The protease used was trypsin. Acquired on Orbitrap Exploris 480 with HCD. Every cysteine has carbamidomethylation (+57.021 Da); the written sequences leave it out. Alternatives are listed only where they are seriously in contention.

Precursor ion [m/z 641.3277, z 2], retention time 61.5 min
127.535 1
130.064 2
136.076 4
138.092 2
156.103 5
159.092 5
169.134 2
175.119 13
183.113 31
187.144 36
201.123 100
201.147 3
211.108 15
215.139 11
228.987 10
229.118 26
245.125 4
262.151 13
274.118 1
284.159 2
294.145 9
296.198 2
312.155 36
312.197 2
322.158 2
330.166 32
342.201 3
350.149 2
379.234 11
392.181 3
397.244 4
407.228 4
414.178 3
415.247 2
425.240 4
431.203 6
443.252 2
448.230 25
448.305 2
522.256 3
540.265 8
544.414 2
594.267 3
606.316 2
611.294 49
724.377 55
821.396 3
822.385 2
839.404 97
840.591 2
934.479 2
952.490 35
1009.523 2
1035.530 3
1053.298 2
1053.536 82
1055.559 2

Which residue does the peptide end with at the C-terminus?
Arginine (R)

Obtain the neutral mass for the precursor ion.
That works out to 1280.641 Da: (m/z − 1.00728) × 2.

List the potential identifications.
  EVTLDLYWSR	99%

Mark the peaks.
136.076 is imm. Y, 159.092 is imm. W, 175.119 is y1+, 187.144 is TL-CO internal, 201.123 is a2+, 211.108 is b2-H2O+, 215.139 is TL internal, 229.118 is b2+, 245.125 is y2-NH3+, 262.151 is y2+, 274.118 is WS internal, 312.155 is b3-H2O+, 322.158 is YW-CO internal, 330.166 is b3+, 342.201 is LDL internal, 350.149 is YW internal, 392.181 is DLY internal, 425.240 is b4-H2O+, 431.203 is y3-NH3+, 443.252 is b4+, 448.230 is y3+, 540.265 is b5-H2O+, 594.267 is y4-NH3+, 611.294 is y4+, 724.377 is y5+, 821.396 is y6-H2O+, 822.385 is y6-NH3+, 839.404 is y6+, 934.479 is y7-H2O+, 952.490 is y7+, 1035.530 is y8-H2O+, 1053.536 is y8+